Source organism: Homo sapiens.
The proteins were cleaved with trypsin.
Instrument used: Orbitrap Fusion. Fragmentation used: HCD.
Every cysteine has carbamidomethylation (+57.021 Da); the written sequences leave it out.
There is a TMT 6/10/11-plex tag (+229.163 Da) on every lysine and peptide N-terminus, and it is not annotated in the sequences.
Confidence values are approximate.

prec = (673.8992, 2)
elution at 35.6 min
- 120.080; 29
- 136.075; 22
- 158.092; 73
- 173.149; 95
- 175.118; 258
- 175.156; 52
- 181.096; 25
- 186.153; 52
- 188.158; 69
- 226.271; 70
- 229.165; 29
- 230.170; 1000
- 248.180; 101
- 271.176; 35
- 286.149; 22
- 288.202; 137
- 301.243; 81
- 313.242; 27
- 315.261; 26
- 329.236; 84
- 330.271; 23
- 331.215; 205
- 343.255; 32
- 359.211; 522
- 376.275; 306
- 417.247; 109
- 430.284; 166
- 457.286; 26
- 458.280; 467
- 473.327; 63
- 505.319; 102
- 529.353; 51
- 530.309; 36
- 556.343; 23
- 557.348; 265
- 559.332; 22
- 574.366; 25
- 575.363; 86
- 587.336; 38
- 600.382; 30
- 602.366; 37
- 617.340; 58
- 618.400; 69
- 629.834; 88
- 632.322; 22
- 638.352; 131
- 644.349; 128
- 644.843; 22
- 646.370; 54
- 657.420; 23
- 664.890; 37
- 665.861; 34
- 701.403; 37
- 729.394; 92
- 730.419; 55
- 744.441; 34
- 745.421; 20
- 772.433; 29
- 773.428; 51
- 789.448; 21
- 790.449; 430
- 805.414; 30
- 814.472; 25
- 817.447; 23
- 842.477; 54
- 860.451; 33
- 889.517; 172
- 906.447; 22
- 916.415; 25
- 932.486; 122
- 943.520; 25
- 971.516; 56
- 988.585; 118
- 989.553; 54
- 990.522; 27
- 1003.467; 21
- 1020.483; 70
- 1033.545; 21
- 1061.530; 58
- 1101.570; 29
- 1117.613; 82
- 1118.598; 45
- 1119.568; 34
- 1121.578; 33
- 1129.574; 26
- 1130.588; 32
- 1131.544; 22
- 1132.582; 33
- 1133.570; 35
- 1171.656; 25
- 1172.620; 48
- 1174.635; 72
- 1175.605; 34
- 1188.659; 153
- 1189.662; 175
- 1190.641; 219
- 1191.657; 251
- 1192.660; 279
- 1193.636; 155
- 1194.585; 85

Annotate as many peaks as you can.
y1 +K at 376.275; y2 +E at 505.319; y3 +L at 618.400; y5 +DG at 790.449; y6 +V at 889.517; y7 +V at 988.585; b1 +E at 359.211; b2 +V at 458.280; b3 +V at 557.348; b5 +DG at 729.394; b6 +L at 842.477; b7 +E at 971.516; y5-H2O at 772.433; y5-NH3 at 773.428; a1 at 331.215; a2 at 430.284; a3 at 529.353; a5 at 701.403; precursor-H2O²⁺ at 664.890; tag ion at 230.170

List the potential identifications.
EVVDGLEK, probability 99%